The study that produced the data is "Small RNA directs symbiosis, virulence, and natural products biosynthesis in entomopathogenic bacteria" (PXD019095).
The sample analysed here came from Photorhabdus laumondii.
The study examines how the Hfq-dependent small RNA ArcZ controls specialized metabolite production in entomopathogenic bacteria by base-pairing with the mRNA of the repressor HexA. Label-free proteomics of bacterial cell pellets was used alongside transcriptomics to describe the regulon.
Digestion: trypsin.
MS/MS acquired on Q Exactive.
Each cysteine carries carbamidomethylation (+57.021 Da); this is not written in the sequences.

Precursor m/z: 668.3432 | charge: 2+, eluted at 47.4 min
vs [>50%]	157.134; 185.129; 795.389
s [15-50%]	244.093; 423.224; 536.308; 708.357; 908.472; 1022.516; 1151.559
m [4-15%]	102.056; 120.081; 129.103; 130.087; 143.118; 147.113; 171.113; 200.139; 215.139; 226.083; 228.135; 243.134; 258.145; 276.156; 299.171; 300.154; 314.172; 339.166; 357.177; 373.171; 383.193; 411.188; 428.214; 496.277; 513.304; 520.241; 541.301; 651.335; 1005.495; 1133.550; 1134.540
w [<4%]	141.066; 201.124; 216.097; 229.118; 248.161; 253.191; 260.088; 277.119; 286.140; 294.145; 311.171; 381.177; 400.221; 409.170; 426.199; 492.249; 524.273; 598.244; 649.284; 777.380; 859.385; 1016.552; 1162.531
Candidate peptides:
1. ALENLSGDLFEK (0.99)
Theoretical neutral mass: 1334.6718 Da | Error: +0.0 ppm | Bonds covered: 10 of 11 | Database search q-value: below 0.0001 | Organism: Photorhabdus laumondii | Residues whose order the peaks leave open: A1-L2
Peak identities: 157.134 a(2), 795.389 y(7), 185.129 b(2), 1022.516 y(9), 708.357 y(6), 1151.559 y(10), 908.472 y(8), 423.224 y(3), 244.093 internal-EN, 536.308 y(4), 147.113 y(1), 357.177 internal-LEN, 276.156 y(2), 1134.540 y(10)-NH3, 428.214 b(4), 314.172 b(3), 226.083 internal-EN-H2O, 102.056 imm E, 258.145 y(2)-H2O, 228.135 internal-NL, 541.301 b(5), 1133.550 y(10)-H2O, 129.103 y(1)-H2O, 243.134 internal-LE, 411.188 b(4)-NH3, 651.335 y(5), 130.087 y(1)-NH3, 200.139 internal-NL-CO, 513.304 a(5), 339.166 internal-LEN-H2O, 120.081 imm F, 373.171 internal-LSGD, 1005.495 y(9)-NH3, 215.139 internal-LE-CO, 260.088 internal-SGD, 777.380 y(7)-H2O, 277.119 internal-FE, 286.140 internal-GDL, 201.124 internal-LS, 524.273 b(5)-NH3, 216.097 internal-EN-CO, 229.118 internal-DL, 400.221 a(4)